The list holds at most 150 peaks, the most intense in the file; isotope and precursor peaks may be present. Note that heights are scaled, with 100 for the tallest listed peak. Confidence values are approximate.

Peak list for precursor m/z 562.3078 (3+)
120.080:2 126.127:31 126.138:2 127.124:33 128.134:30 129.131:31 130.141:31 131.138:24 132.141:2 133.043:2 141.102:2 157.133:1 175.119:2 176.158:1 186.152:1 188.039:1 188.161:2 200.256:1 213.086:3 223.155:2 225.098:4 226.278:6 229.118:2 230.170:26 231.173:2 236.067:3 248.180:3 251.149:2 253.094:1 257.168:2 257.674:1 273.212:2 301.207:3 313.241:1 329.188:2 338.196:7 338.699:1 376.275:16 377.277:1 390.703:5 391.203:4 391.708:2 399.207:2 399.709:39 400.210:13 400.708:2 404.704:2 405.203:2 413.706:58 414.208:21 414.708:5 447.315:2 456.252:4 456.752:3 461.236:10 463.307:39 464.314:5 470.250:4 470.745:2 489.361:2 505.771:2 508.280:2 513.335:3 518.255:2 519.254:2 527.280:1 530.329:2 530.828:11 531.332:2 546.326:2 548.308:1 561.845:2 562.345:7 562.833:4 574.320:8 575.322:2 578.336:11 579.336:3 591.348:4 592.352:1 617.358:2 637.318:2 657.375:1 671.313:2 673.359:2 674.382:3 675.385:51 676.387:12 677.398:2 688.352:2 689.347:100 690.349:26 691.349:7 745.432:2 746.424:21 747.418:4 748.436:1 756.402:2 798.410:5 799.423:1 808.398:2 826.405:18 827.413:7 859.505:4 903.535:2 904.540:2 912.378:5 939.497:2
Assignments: 376.275 y1, 463.307 y2, 578.336 y3, 675.385 y4, 338.196 y4^2+, 746.424 y5, 859.505 y6, 301.207 b1, 461.236 b2, 574.320 b3, 689.347 b4, 826.405 b5, 413.706 b5^2+, 939.497 b6, 470.250 b6^2+, 505.771 b7^2+, 657.375 y4-18, 329.188 y4-18^2+, 808.398 b5-18, 404.704 b5-18^2+, 273.212 a1, 546.326 a3, 798.410 a5, 213.086 internal PD, 223.155 internal HL-28, 225.098 internal DH-28, 229.118 internal LD, 251.149 internal HL, 253.094 internal DH, 133.043 Imm-C(cam), 230.170 whole tag, 126.127 reporter, 127.124 reporter, 128.134 reporter, 129.131 reporter, 130.141 reporter, 131.138 reporter, 132.141 reporter isotope, 231.173 whole tag isotope, 338.699 y4^2+ isotope, 377.277 y1 isotope, 414.208 b5^2+ isotope, 414.708 b5^2+ 2nd isotope, 464.314 y2 isotope, 575.322 b3 isotope, 579.336 y3 isotope, 676.387 y4 isotope, 690.349 b4 isotope, 691.349 b4 2nd isotope, 827.413 b5 isotope
Top hit: (+229.16)-AC(+57.02)LDHLAPDSK(+229.16)
Estimated probability: 99%
Modified residues: a TMT 6/10/11-plex tag on the N-terminus, carbamidomethylation on C2 and a TMT 6/10/11-plex tag on K11
Formula: C67[13C]8H123N17[15N]2O22S
Mass error: -0.2 ppm
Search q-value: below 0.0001
Precursor neutral mass: 1683.902 Da

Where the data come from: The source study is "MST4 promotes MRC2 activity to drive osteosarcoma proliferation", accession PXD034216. The sample was sourced from Homo sapiens. Sample details: strain: SaOS-2; material: osteosarcoma cells; tmt mix: MST4 overexpression and empty vector control, three replicates each. The proteins underwent trypsin digestion. Which instrument and fragmentation? Orbitrap Fusion and HCD.